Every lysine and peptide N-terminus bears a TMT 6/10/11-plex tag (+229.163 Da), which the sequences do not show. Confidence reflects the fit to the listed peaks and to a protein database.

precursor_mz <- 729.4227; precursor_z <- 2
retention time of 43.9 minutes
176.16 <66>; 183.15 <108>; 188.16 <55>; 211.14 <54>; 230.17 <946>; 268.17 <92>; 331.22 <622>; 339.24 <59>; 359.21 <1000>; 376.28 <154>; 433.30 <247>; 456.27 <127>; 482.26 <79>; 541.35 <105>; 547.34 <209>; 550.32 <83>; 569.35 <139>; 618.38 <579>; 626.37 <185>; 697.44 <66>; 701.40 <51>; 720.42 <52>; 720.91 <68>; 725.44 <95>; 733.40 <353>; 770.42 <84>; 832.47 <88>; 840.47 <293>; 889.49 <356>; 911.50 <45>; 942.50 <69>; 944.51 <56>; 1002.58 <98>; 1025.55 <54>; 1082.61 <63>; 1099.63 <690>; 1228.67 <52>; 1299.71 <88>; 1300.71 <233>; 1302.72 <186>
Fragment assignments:
- 376.28: y1
- 433.30: y2
- 547.34: y3
- 618.38: y4
- 733.40: y5
- 832.47: y6
- 889.49: y7
- 1002.58: y8
- 1099.63: y9
- 550.32: y9++
- 359.21: b1
- 456.27: b2
- 569.35: b3
- 626.37: b4
- 725.44: b5
- 840.47: b6
- 911.50: b7
- 1025.55: b8
- 1082.61: y9-NH3
- 331.22: a1
- 541.35: a3
- 697.44: a5
- 720.42: precursor-H2O++
- 720.91: precursor-NH3++
- 183.15: internal PL-CO
- 211.14: internal PL
- 268.17: internal PLG
- 482.26: internal PLGVD
- 230.17: whole tag
Matches: {"EPLGVDANGK": "very strong"}
Modified residues: only the fixed ones
Elemental formula: C58[13C]8H110N14[15N]2O20
Theoretical neutral mass: 1456.8291 Da
Precursor error: +1.2 ppm
Share of listed intensity explained: 88%
Bonds covered: 9 of 9
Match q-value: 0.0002
Precursor neutral mass: 1456.831 Da
Order taken from the database: none

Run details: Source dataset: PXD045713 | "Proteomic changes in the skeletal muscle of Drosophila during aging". The biological material was derived from Drosophila melanogaster. Recorded for this sample: run type: fraction series; strain: w1118; material: thorax (skeletal muscle), male; mixed conditions: age 1 week and 8 weeks; fraction: 9. Digestion enzyme: trypsin. The instrument was Orbitrap Fusion, and the fragmentation method was HCD.